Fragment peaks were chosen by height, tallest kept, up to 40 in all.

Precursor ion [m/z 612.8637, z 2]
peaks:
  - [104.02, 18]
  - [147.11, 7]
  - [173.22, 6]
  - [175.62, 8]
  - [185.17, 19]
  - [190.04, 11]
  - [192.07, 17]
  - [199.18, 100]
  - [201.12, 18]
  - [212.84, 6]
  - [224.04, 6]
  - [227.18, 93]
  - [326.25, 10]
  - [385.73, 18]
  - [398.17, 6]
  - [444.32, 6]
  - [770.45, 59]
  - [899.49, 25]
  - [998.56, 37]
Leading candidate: ILVEPDNALLK 99%
Modifications: none
Molecular formula: C56H97N13O17
Theoretical neutral mass: 1223.7125 Da
Precursor mass error: +0.3 ppm
Source protein: ATP-dependent protease ATPase subunit ClpY (clpY, P39778)
Location: 367-377
Measured neutral mass: 1223.713 Da
Stretches of unproven order: P5-N7, A8-L10
Peak assignments: 147.11 is y1 | 444.32 is y4 | 770.45 is y7 | 385.73 is y7^2 | 899.49 is y8 | 998.56 is y9 | 227.18 is b2 | 326.25 is b3 | 199.18 is a2

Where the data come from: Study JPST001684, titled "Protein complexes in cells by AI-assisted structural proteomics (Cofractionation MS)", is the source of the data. Organism(s): Bacillus subtilis subsp. subtilis str. 168. Enzyme used for proteolysis: trypsin. For these measurements the instrument was Q Exactive.